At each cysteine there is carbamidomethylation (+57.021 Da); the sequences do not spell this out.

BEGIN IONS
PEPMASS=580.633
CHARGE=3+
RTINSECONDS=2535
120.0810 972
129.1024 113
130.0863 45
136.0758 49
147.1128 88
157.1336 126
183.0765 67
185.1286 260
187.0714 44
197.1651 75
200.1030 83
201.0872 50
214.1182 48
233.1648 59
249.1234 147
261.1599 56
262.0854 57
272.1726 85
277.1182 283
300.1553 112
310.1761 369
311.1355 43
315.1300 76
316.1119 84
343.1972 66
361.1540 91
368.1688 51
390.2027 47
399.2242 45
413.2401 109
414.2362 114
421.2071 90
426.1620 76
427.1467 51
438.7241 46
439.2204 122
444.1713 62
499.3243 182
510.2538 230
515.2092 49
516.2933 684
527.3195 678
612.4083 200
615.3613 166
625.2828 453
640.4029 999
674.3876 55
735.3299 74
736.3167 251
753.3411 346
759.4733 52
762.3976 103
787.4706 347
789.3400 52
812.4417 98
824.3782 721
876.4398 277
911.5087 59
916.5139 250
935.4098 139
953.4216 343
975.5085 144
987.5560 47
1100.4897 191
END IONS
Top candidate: KVDAIIFEAQDAEYK, confident
Modified residues: none
Intensity explained: 80%
Bond coverage: 12 of 14
Taxon: Homo sapiens
Observed mass: 1738.877 Da
Stretches of unproven order: K1-D3
Labelled peaks:
* 120.0810 = imm F
* 129.1024 = y1-H2O
* 130.0863 = y1-NH3
* 136.0758 = imm Y
* 147.1128 = y1
* 157.1336 = AI-CO internal
* 183.0765 = EA-H2O internal
* 185.1286 = AI internal
* 187.0714 = DA internal
* 200.1030 = AQ internal
* 201.0872 = EA internal
* 233.1648 = IF-CO internal
* 249.1234 = FE-CO internal
* 261.1599 = IF internal
* 277.1182 = FE internal
* 300.1553 = DAI internal
* 310.1761 = y2
* 315.1300 = AQD internal
* 316.1119 = DAE internal
* 343.1972 = b3
* 368.1688 = y6-H2O++
* 390.2027 = IFE internal
* 399.2242 = VDAI internal
* 413.2401 = DAII internal
* 414.2362 = b4
* 421.2071 = y3-H2O
* 439.2204 = y3
* 444.1713 = EAQD internal
* 499.3243 = a5
* 510.2538 = y4
* 527.3195 = b5
* 612.4083 = a6
* 625.2828 = y5
* 640.4029 = b6
* 735.3299 = y6-H2O
* 736.3167 = y6-NH3
* 753.3411 = y6
* 759.4733 = a7
* 787.4706 = b7
* 824.3782 = y7
* 916.5139 = b8
* 935.4098 = y8-H2O
* 953.4216 = y8
* 987.5560 = b9
* 1100.4897 = y9

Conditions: In terms of species, the sample is from Homo sapiens. The digestion used trypsin. The fragmentation method was HCD.